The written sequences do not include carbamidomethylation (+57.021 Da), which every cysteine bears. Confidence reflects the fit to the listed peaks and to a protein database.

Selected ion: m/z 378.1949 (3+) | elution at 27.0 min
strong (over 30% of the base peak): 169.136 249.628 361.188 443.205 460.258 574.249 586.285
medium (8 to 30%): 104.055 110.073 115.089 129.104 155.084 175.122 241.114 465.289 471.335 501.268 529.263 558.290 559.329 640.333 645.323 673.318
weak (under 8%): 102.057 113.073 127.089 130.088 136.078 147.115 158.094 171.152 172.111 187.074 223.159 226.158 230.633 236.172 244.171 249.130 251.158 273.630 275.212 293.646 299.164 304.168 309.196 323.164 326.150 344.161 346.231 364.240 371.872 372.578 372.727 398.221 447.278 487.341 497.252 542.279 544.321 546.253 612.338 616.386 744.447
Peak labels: 460.258 y4; 361.188 y3; 574.249 b5; 443.205 b4; 175.122 y1; 673.318 b6; 559.329 y5; 104.055 M immonium; 645.323 a6; 344.161 y3-NH3; 230.633 y4 2+; 158.094 y1-NH3; 304.168 y2; 102.057 E immonium; 546.253 a5; 187.074 internal GE
Best hit: GRNDMVVGER [99%]
Modified residues: none
Elemental formula: C44H77N17O16S
Precursor error: +15.3 ppm
Intensity explained: 42%
Backbone bonds with an ion: 6 of 9
Protein match: lipoate--protein ligase (lplJ, A0A1D2LUD1)
Observed mass: 1131.563 Da

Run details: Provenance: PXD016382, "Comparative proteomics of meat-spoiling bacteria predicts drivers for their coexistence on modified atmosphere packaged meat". Sample details: material: bacterial cells; medium: meat simulation medium; time: exponential growth phase. Digestion protease: trypsin. Instrument: Q Exactive HF-X, HCD.